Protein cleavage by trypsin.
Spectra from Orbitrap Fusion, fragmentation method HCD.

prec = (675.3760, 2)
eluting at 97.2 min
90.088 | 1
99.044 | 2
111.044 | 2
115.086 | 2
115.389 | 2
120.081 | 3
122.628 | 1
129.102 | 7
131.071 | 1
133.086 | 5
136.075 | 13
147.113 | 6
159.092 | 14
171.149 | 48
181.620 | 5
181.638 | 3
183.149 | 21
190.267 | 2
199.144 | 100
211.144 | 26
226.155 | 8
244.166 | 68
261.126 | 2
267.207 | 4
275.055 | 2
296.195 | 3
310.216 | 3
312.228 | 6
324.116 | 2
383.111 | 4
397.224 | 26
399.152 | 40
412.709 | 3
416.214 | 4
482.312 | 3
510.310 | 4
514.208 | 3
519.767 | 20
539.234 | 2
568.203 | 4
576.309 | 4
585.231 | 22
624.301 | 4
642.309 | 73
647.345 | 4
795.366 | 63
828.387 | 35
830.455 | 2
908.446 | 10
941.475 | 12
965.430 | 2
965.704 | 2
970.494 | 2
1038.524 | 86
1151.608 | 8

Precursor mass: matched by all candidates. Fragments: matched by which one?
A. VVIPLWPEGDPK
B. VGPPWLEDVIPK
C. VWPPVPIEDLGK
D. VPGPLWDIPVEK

A, sequence VVIPLWPEGDPK. b and y ions matched in the spectrum: 12 for A, 2 for B, 1 for C and 1 for D.

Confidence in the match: 99%
Ion assignments: y1-18 = 129.102 | y1 = 147.113 | imm W = 159.092 | a2 = 171.149 | int IP-28 = 183.149 | b2 = 199.144 | int IP = 211.144 | y2-18 = 226.155 | y2 = 244.166 | b3 = 312.228 | int PLW = 397.224 | int PEGD = 399.152 | y4 = 416.214 | int IPLW = 510.310 | y9^2 = 519.767 | y10^2 = 576.309 | y6-18 = 624.301 | y6 = 642.309 | y7 = 828.387 | y8 = 941.475 | y9 = 1038.524 | y10 = 1151.608